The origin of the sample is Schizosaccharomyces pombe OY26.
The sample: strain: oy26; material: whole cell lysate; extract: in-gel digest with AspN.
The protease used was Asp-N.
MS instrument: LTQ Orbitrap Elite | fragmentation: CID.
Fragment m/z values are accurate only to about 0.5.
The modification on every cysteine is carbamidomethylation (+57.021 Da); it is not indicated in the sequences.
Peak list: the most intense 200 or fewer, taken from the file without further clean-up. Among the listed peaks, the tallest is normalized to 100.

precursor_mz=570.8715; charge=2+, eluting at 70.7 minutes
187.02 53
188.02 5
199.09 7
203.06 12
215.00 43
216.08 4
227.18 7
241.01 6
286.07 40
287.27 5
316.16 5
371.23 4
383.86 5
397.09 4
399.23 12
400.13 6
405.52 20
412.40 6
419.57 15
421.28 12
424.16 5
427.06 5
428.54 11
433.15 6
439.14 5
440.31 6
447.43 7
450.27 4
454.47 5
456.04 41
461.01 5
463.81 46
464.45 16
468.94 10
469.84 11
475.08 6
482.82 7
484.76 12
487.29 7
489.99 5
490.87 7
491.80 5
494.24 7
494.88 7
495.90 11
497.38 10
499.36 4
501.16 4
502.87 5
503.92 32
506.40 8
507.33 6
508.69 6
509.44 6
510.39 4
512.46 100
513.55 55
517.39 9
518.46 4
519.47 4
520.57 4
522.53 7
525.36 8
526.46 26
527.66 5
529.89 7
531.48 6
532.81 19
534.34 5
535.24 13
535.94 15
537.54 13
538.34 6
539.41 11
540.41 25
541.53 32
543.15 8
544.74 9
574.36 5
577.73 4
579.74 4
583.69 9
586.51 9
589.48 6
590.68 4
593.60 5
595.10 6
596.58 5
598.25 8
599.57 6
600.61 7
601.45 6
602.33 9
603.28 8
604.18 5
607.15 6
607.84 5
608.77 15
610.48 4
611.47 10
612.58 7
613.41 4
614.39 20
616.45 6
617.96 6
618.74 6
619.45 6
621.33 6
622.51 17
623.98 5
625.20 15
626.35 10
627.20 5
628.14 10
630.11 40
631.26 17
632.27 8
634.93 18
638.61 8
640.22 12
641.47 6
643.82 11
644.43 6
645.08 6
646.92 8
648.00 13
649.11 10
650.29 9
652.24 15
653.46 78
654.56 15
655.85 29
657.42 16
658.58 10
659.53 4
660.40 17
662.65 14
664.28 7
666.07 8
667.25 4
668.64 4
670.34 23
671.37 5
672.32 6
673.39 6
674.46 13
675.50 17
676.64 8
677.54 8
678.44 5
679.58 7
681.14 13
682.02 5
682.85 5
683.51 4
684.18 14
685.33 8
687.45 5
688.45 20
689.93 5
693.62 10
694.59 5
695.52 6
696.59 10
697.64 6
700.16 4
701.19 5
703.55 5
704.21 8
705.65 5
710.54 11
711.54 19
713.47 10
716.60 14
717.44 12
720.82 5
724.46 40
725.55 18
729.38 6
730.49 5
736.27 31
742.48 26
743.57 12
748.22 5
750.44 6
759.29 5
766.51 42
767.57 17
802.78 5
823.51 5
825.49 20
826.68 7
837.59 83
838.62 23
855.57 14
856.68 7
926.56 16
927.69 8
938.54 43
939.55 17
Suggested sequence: DVALKKGIIIA
Conf.: 99%
Elemental formula: C53H97N13O14 | Explained intensity: 17% | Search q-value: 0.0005 | Protein: Phosphoribosylaminoimidazole-succinocarboxamide synthase (ade7, Q9UUB4) | Residues: 197-207 | Protein's organism: Schizosaccharomyces pombe
Ions assigned: a2 at 187.02; y2 at 203.06; b2 at 215.00; b3 at 286.07; y3 at 316.16; a4 at 371.23; b4 at 399.23; y9++ at 463.81; y6 at 614.39; y7 at 742.48; y7 13C at 743.57; b8 at 825.49; b8 13C at 826.68; y8 at 855.57; y8 13C at 856.68; y9 at 926.56; y9 13C at 927.69; b9 at 938.54; b9 13C at 939.55